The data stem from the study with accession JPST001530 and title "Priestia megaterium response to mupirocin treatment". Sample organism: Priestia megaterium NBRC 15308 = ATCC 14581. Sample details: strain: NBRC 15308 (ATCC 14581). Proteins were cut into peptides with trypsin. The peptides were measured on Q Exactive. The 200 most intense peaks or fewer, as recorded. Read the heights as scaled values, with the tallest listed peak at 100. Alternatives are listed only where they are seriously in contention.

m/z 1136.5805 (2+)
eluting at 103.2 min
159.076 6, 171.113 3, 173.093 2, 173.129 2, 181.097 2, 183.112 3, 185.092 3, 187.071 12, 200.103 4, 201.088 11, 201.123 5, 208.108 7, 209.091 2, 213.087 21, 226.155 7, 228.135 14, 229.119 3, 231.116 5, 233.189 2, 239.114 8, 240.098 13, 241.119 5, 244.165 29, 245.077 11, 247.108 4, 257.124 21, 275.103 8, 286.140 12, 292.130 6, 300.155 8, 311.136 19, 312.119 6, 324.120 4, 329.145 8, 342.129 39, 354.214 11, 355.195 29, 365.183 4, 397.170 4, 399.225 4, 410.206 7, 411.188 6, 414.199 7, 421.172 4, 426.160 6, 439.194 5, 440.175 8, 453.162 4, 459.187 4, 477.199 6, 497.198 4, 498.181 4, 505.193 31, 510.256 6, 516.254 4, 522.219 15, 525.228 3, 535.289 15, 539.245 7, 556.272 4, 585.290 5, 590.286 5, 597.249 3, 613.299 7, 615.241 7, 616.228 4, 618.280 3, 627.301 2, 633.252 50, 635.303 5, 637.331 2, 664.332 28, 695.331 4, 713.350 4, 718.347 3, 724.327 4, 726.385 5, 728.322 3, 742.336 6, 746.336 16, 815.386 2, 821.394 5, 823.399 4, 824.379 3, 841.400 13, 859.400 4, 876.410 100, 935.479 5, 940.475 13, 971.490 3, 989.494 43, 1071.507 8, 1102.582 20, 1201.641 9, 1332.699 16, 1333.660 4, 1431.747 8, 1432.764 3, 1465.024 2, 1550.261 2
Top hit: DAVQQAEVVMVLLPDEYQPK - 99%
Elemental formula: C101H162N24O33S | Error: +0.3 ppm | Share of listed intensity explained: 73% | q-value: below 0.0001 | Source protein: Ketol-acid reductoisomerase (NADP(+)) (ilvC, A0A0B6AX74) | Order not fixed by the main ion series: D1-A2, Q5-A6, P14-D15, Y17-Q18, P19-K20
Ion assignments:
y2 +PK: 244.165
y4 +YQ: 535.289
y5 +E: 664.332
y7 +PD: 876.410
y8 +L: 989.494
y9 +L: 1102.582
y10 +V: 1201.641
y11 +M: 1332.699
y12 +V: 1431.747
b2 +DA: 187.071
b3 +V: 286.140
b4 +Q: 414.199
b6 +QA: 613.299
b7 +E: 742.336
b8 +V: 841.400
b9 +V: 940.475
b10 +M: 1071.507
y2-H2O: 226.155
y3-H2O: 354.214
y3-NH3: 355.195
y8-H2O: 971.490
b4-NH3: 397.170
b5-NH3: 525.228
b7-H2O: 724.327
b8-H2O: 823.399
b8-NH3: 824.379
a2: 159.076
int(AV): 171.113
int(AE-CO): 173.093
int(PD-CO): 185.092
int(QA): 200.103
int(AE): 201.088
int(EV-CO): 201.123
int(PD): 213.087
int(VQ): 228.135
int(EV): 229.119
int(VM): 231.116
int(DE): 245.077
int(QQ): 257.124
int(YQ): 292.130
int(AEV): 300.155
int(QAE-H2O): 311.136
int(PDE-H2O): 324.120
int(QAE): 329.145
int(PDE): 342.129
int(AEVV): 399.225
int(EYQ): 421.172
int(PDEY): 505.193
int(PDEYQ): 633.252